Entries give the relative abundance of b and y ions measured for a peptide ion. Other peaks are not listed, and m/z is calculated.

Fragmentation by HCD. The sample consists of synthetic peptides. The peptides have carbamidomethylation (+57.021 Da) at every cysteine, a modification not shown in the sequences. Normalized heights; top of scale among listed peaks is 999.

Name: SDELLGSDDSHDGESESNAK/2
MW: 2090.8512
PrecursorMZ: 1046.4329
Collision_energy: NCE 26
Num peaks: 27
147.113 78 y1+
218.150 118 y2+
332.109 685 b3+
419.225 313 y4+
445.193 705 b4+
558.277 411 b5+
615.298 118 b6+
635.299 353 y6+
739.287 118 y14++
767.798 744 y15++
821.364 646 y8+
824.340 940 y16++
880.882 607 y17++
936.391 490 y9+
945.403 823 y18++
973.380 176 b19++
1073.449 294 y10+
1156.475 98 b11+
1160.481 490 y11+
1271.502 313 b12+
1275.508 372 y12+
1390.535 98 y13+
1457.566 215 b14+
1477.567 294 y14+
1534.589 999 y15+
1647.673 118 y16+
1673.641 118 b16+

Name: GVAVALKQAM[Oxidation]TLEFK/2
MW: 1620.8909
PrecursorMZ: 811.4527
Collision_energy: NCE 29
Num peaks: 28
147.113 312 y1+
157.097 187 b2+
228.134 968 b3+
294.181 999 y2+
327.203 375 b4+
398.240 624 b5+
423.224 281 y3+
493.279 62 b10++
511.324 406 b6+
536.308 94 y4+
543.802 156 b11++
556.294 94 y9++
612.836 62 y10++
637.356 94 y5+
648.355 281 y11++
697.889 343 y12++
733.408 437 y13++
767.477 94 b8+
784.391 94 y6+
838.515 94 b9+
855.428 375 y7+
983.487 687 y8+
1086.598 94 b11+
1111.582 687 y9+
1199.682 62 b12+
1224.666 406 y10+
1295.703 468 y11+
1328.724 312 b13+

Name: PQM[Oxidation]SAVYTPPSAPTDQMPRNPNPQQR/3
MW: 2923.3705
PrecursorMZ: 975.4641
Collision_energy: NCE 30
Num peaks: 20
175.119 46 y1+
226.119 441 b2+
373.154 116 b3+
531.223 93 b5+
630.292 116 b6+
683.344 232 y11++
739.385 46 y6+
793.355 46 b7+
839.908 46 y14++
875.426 46 y15++
894.403 70 b8+
918.942 46 y16++
967.469 93 y17++
1015.995 999 y18++
1066.519 302 y19++
1148.050 418 y20++
1197.585 186 y21++
1233.103 46 y22++
1276.619 116 y23++
1350.137 163 y24++

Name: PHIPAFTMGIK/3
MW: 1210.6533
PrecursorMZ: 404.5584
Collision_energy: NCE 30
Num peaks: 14
147.113 220 y1+
223.132 60 b4++
235.119 999 b2+
260.197 70 y2+
275.157 30 y5++
317.218 340 y3+
348.203 549 b3+
348.691 10 y6++
448.259 340 y4+
516.293 400 b5+
549.307 450 y5+
663.361 90 b6+
696.375 170 y6+
767.412 40 y7+

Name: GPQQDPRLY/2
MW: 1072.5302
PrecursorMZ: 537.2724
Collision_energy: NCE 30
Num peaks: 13
155.081 120 b2+
182.081 30 y1+
283.140 80 b3+
295.165 10 y2+
390.193 10 b7++
411.199 40 b4+
446.735 10 b8++
508.762 100 y8++
526.226 130 b5+
548.319 999 y4+
663.346 90 y5+
791.405 200 y6+
919.463 150 y7+